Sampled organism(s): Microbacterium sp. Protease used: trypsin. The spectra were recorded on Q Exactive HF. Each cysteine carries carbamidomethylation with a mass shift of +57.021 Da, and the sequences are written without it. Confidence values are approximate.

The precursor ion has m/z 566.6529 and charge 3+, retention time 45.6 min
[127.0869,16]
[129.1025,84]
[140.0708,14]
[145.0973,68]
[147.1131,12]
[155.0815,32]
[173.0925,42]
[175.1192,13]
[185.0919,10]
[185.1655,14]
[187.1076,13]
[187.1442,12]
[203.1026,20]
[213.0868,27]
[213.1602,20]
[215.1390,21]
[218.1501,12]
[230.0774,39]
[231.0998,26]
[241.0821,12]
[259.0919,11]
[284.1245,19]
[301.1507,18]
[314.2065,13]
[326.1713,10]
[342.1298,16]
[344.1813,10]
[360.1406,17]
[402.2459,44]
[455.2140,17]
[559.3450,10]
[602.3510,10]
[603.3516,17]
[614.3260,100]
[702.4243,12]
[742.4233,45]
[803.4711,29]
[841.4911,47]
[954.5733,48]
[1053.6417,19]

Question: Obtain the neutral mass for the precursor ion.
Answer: Result 1696.937 Da; calc: (m/z − 1.00728) × 3.

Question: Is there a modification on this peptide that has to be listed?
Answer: Negative.

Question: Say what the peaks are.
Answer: y1 at 175.1192, y4 at 402.2459, y6 at 614.3260, y7 at 742.4233, y8 at 841.4911, y9 at 954.5733, y10 at 1053.6417, b2 at 173.0925, b2-H2O at 155.0815, b3-H2O at 284.1245, a2 at 145.0973, int. PD-CO at 185.0919, int. LV-CO at 185.1655, int. TL-CO at 187.1442, int. TE-CO at 203.1026, int. PD at 213.0868, int. LV at 213.1602, int. TL at 215.1390, int. TE at 231.0998, int. EE-H2O at 241.0821, int. EE at 259.0919, int. TLV at 314.2065, int. ETL-H2O at 326.1713, int. TEE-H2O at 342.1298, int. ETL at 344.1813, int. TEE at 360.1406

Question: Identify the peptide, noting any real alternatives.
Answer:
1. ATEETLVLVKPDGVAR	very strong, 99%